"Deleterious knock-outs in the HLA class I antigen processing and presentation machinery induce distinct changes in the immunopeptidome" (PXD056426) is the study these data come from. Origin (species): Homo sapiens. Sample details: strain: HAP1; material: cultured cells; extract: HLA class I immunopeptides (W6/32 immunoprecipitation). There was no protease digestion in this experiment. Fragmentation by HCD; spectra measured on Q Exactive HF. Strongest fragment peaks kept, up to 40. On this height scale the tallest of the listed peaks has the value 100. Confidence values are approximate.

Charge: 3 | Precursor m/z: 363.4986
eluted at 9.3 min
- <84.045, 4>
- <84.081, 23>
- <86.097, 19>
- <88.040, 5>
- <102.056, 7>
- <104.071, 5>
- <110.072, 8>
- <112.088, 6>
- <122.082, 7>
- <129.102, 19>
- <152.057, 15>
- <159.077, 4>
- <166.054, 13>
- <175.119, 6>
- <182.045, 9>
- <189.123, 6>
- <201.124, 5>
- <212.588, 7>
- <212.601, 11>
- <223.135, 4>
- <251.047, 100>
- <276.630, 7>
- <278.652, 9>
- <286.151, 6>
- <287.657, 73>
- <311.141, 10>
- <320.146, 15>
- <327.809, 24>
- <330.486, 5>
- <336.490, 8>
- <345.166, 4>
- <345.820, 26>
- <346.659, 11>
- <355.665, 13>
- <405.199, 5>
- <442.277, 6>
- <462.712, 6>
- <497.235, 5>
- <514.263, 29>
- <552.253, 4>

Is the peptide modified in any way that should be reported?
Yes (oxidation on M9).

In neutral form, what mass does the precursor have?
The expression (m/z − 1.00728) × 3 evaluates to 1087.474 Da.

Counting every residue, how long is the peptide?
Residues: 9.

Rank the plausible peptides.
REEHSAVNM[Oxidation] (99%)

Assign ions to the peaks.
- y1 +M[Oxidation], 166.05
- b2 +RE, 286.15
- b4 +EH, 552.25
- b4^2, 276.63
- b5^2 +S, 320.15
- b6^2 +A, 355.67
- b7^2 +V, 405.20
- b5-18^2, 311.14
- b6-18^2, 346.66
- Imm-E-18, 84.05
- Imm-E, 102.06
- Imm-H, 110.07
- Imm-R-17, 112.09